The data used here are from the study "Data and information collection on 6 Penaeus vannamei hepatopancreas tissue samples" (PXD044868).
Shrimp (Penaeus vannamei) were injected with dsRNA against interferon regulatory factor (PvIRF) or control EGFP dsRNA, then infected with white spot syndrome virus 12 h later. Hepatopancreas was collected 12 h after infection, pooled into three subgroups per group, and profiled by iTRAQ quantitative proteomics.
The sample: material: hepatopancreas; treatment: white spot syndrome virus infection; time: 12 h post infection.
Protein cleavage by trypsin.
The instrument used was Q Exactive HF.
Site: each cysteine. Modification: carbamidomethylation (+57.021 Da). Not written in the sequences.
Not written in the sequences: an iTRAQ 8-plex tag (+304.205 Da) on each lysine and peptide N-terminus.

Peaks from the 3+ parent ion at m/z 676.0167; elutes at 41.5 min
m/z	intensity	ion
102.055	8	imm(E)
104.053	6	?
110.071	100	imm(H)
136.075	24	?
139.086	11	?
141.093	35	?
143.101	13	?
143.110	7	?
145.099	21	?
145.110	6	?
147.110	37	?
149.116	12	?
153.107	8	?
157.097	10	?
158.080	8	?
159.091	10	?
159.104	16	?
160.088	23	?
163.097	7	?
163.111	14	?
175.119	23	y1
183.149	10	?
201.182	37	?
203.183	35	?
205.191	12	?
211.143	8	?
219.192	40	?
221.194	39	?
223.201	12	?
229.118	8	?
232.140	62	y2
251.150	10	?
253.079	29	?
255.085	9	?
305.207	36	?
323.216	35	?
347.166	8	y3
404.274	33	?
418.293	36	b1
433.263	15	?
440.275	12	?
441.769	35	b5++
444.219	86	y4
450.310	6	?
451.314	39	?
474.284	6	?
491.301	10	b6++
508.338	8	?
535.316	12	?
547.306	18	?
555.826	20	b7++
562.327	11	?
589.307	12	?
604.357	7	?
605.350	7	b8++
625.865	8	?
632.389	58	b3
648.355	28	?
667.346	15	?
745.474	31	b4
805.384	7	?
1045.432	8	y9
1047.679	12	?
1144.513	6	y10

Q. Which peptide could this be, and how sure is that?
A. LVDIHVEVEEDPN[+0.9840]GR - confident

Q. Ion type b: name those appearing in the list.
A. b1, b3, b4, b5, b6, b7 and b8.